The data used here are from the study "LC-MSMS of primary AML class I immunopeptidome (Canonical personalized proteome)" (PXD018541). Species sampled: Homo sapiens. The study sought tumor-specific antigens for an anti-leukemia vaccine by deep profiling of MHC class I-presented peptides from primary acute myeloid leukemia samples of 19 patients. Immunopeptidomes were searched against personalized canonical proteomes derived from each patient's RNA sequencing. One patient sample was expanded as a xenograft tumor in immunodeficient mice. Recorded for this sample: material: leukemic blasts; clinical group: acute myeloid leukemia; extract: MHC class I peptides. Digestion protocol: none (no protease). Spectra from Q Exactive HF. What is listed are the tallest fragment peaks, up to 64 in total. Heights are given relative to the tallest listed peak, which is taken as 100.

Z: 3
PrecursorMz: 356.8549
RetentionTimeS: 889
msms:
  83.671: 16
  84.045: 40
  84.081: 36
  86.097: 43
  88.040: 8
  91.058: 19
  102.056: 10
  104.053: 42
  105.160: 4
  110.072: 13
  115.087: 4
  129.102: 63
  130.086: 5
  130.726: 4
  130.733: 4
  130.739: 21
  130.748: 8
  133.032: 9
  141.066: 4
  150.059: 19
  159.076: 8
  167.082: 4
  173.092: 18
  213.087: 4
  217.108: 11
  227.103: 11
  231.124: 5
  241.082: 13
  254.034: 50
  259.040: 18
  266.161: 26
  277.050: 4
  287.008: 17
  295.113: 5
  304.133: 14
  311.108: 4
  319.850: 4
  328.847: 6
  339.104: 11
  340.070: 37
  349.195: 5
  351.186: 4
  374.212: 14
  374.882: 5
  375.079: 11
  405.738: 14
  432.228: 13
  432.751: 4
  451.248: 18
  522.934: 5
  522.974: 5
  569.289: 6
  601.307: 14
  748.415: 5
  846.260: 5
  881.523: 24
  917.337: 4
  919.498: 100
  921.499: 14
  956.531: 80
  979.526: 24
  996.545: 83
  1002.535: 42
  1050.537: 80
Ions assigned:
150.059  y1
304.133  y3
432.228  y4
569.289  y5
349.195  y6(2+)
405.738  y7(2+)
919.498  b8
921.499  y8-H2O
241.082  b2-H2O
374.212  b6-H2O(2+)
451.248  b8-H2O(2+)
102.056  a1
84.045  immonium E-H2O
84.081  immonium K-NH3
86.097  immonium L/I
104.053  immonium M
110.072  immonium H
Interpretation: EELKHKPGM
Probability correct: 0.99
Other candidates: none in contention
Molecular formula: C46H77N13O14S; Precursor error: -0.5 ppm; Backbone bonds with an ion: 6 of 8; Protein's organism: Homo sapiens; Residues the ladder does not order: P7-G8